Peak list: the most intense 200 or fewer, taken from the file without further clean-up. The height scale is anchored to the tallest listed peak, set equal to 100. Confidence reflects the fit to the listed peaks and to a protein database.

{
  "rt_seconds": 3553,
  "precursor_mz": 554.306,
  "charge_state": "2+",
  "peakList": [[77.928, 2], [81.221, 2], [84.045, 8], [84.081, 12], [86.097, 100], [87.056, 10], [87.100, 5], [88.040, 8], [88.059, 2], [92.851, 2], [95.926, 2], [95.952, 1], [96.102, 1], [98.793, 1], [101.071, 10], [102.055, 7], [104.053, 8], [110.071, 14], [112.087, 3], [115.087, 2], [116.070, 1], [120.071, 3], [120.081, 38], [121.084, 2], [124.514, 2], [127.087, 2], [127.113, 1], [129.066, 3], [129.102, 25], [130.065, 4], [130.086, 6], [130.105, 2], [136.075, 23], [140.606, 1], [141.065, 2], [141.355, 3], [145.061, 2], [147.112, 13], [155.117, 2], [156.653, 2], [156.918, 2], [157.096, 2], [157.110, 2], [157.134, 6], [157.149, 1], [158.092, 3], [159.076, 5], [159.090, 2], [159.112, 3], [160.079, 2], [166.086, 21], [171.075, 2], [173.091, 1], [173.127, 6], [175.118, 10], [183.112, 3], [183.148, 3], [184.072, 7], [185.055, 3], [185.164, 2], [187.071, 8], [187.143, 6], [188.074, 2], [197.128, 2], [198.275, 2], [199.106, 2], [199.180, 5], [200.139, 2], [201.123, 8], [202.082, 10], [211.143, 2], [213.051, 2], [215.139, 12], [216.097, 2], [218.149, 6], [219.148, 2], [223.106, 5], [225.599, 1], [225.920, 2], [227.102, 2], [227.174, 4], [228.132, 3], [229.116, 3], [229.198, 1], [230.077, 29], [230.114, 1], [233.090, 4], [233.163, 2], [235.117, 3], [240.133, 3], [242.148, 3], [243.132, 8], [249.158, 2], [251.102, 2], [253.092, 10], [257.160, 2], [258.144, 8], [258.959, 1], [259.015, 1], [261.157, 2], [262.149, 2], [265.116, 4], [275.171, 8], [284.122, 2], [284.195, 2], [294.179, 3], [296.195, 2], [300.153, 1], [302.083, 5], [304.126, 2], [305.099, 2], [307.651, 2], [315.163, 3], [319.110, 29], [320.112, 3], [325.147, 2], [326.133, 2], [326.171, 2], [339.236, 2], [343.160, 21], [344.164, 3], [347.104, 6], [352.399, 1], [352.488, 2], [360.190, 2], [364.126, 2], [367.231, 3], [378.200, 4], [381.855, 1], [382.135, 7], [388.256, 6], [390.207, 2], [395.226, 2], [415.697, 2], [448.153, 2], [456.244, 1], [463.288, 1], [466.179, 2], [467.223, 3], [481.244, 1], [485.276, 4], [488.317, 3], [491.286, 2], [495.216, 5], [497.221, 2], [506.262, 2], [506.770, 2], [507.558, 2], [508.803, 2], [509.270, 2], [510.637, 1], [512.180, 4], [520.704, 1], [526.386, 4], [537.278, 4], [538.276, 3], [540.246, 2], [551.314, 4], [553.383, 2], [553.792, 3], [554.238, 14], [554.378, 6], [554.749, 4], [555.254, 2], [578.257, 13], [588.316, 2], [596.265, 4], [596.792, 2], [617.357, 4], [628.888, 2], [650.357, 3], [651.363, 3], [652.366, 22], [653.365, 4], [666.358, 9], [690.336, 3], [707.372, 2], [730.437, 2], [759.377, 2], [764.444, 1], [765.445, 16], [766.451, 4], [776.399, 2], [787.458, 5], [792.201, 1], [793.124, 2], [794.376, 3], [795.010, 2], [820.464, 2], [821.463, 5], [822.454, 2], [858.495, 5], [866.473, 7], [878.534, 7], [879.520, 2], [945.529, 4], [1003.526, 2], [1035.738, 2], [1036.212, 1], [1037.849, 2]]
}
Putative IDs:
  NDLITYLQK (prob. 99%)
Elemental formula: C50H82N12O16
Explained intensity: 40%
Bonds covered: 7 of 8
Source protein: E3 ubiquitin-protein ligase HECTD1 (HECTD1, Q9ULT8)
Measured neutral mass: 1106.597 Da
Order not shown by the fragments: N1-D2
Ions assigned: {"84.045": "immonium Q-17", "84.081": "immonium K-17", "86.097": "immonium L/I", "87.056": "a1", "87.100": "immonium L/I M+1", "88.040": "immonium D", "88.059": "a1 M+1", "101.071": "immonium Q", "129.102": "y1-18", "130.086": "y1-17", "130.105": "y1-18 M+1", "136.075": "immonium Y", "147.112": "y1", "202.082": "a2", "213.051": "b2-17", "230.077": "b2", "257.160": "y2-18", "258.144": "y2-17", "275.171": "y2", "315.163": "a3", "325.147": "b3-18", "326.133": "b3-17", "343.160": "b3", "344.164": "b3 M+1", "360.190": "int(ITY-18)", "378.200": "int(ITY)", "388.256": "y3", "456.244": "b4", "491.286": "int(LITY)", "506.262": "int(TYLQ)", "551.314": "y4", "652.366": "y5", "653.365": "y5 M+1", "765.445": "y6", "766.451": "y6 M+1", "878.534": "y7"}

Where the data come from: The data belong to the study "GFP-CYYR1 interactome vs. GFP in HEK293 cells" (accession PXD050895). Sample source (organism): Homo sapiens. Sample conditions: strain: HEK293; material: cell lysate; extract: GFP-Trap affinity pull-down. The digestion used trypsin. Instrument and fragmentation method: Q Exactive HF-X, HCD.